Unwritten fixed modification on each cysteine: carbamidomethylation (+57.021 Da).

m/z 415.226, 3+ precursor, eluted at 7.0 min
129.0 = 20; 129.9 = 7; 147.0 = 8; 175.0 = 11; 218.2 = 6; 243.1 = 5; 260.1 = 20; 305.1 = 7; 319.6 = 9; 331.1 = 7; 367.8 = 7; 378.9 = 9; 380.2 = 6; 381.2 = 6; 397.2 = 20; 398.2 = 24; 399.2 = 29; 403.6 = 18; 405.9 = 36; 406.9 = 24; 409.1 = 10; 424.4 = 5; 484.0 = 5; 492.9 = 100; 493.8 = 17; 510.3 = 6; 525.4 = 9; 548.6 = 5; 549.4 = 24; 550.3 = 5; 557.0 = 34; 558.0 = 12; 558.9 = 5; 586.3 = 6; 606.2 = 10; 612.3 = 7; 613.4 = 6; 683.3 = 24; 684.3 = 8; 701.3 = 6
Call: MKHIKQEMAK
Confidence: confident, 99%
Formula: C53H94N16O14S2
Calculated monoisotopic mass: 1242.6577 Da
Share of listed intensity explained: 50%
Protein's organism: Rattus norvegicus
Precursor neutral mass: 1242.656 Da
Order taken from the database: Q6-E7
Peak identities: y1-H2O 129.0; y1 147.0; y3(2+) 175.0; y2 218.2; b2-NH3 243.1; b2 260.1; b5(2+) 319.6; y3-H2O 331.1; y6(2+) 367.8; b3 397.2; y7(2+) 424.4; y8(2+) 492.9; b4 510.3; b9(2+) 549.4; y9(2+) 557.0; y5 606.2

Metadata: The sample under study is from Rattus norvegicus. The protease used was trypsin. Acquired on LTQ Orbitrap Velos. Fragments were measured at unit resolution, so match them within 0.5 m/z.